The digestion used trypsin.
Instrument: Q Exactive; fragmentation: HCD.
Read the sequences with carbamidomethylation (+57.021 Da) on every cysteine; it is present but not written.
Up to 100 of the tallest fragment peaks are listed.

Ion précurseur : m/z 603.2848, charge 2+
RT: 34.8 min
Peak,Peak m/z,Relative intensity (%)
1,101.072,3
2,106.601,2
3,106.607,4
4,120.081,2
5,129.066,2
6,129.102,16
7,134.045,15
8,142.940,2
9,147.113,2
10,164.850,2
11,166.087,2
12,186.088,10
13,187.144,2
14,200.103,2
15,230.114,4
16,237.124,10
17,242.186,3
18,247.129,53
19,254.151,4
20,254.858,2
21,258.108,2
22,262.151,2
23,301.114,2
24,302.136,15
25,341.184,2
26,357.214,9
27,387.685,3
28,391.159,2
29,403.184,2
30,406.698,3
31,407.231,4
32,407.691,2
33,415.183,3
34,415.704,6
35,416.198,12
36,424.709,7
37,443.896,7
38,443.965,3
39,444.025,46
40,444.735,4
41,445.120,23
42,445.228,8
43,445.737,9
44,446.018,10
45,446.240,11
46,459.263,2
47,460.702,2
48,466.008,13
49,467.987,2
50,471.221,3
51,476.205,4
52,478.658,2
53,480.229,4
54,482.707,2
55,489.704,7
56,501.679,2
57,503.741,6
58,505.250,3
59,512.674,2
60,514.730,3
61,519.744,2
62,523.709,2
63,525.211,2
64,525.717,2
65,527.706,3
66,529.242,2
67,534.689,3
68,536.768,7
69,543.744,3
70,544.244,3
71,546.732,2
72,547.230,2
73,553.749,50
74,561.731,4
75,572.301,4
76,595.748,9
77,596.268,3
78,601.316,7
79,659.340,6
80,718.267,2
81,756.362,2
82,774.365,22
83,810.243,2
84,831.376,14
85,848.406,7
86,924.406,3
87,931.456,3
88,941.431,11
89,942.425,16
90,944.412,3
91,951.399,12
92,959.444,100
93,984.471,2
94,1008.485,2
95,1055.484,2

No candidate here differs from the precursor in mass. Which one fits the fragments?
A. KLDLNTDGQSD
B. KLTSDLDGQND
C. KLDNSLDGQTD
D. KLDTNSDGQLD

KLDTNSDGQLD, choice D. b and y ions matched: 4 for A, 3 for B, 4 for C and 14 for D.

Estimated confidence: 99%
What each peak is: 101.072 = Q immonium; 134.045 = y(1)+; 186.088 = int(GQ); 242.186 = b(2)+; 247.129 = y(2)+; 301.114 = int(DGQ); 357.214 = b(3)+; 387.685 = b(7)++; 415.183 = y(4)-NH3+; 416.198 = b(8)++; 471.221 = b(9)-H2O++; 480.229 = b(9)++; 536.768 = b(10)++; 547.230 = y(5)+; 572.301 = b(5)+; 659.340 = b(6)+; 756.362 = b(7)-H2O+; 774.365 = b(7)+; 831.376 = b(8)+; 941.431 = b(9)-H2O+; 942.425 = b(9)-NH3+; 959.444 = b(9)+